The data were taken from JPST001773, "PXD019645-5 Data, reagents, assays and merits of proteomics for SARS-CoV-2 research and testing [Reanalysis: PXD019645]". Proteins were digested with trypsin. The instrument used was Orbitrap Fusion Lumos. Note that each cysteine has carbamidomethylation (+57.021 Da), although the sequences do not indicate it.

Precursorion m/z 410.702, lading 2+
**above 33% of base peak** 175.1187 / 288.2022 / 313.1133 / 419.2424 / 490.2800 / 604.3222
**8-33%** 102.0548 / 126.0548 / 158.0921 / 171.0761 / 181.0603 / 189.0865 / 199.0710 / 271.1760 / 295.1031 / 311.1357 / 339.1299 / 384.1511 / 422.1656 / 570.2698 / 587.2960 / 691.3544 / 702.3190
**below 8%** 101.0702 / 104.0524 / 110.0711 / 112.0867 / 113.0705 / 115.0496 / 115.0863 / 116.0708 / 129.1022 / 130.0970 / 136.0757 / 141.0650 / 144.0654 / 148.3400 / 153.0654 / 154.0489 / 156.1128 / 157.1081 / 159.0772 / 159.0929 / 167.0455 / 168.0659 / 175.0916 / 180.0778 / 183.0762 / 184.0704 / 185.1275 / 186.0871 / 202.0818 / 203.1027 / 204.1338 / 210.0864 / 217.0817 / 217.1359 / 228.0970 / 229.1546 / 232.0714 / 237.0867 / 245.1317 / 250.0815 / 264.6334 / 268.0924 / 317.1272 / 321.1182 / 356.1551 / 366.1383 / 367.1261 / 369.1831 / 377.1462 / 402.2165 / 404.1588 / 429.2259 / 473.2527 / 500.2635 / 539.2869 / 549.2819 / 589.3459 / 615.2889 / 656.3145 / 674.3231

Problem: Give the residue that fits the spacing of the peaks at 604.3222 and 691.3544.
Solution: The step is 87.0322; serine (S) has residue mass 87.0320 and matches it.

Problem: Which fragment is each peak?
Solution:
a1	102.0548
Imm-M	104.0524
Imm-R-17	112.0867
y1-18	157.1081
y1-17	158.0921
y1	175.1187
int SN-18	184.0704
int NA	186.0871
a2	189.0865
b2-18	199.0710
int SN	202.0818
b2	217.0817
int ML-28	217.1359
int ML	245.1317
y2-17	271.1760
y2	288.2022
b3-18	313.1133
int NAM	317.1272
b4-18	384.1511
y3-17	402.2165
int SNAM	404.1588
y3	419.2424
y4-17	473.2527
y4	490.2800
y5-17	587.2960
y5	604.3222
y6-17	674.3231
y6	691.3544

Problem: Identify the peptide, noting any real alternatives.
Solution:
1. ESNAMLR - confident, 99%

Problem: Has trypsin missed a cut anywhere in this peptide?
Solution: No missed sites.

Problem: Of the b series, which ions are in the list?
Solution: b2.